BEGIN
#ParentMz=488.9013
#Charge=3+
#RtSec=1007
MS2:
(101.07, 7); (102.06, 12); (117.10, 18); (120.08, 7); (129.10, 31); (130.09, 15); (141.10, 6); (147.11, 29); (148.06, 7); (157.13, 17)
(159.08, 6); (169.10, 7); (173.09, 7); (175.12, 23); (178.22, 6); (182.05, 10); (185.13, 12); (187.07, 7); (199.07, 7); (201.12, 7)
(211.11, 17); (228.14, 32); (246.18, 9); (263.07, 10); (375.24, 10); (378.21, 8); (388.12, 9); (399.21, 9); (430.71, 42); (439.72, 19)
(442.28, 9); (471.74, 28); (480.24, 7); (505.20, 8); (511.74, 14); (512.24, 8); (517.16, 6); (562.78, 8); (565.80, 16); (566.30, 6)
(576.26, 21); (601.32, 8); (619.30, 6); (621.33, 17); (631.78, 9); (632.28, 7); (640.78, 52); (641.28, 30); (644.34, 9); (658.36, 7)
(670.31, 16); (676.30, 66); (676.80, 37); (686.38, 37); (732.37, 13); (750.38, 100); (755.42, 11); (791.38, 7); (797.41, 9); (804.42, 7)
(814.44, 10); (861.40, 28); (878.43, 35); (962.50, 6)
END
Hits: unidentified
Neutral mass: 1463.682 Da

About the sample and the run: The sample: run type: standard; material: synthetic tryptic peptide pool. Mass spectrometer: Orbitrap Fusion ETD. Fragmentation method: HCD. Expect fragment mass errors of up to 0.5 m/z. These are synthetic peptides, not a digest.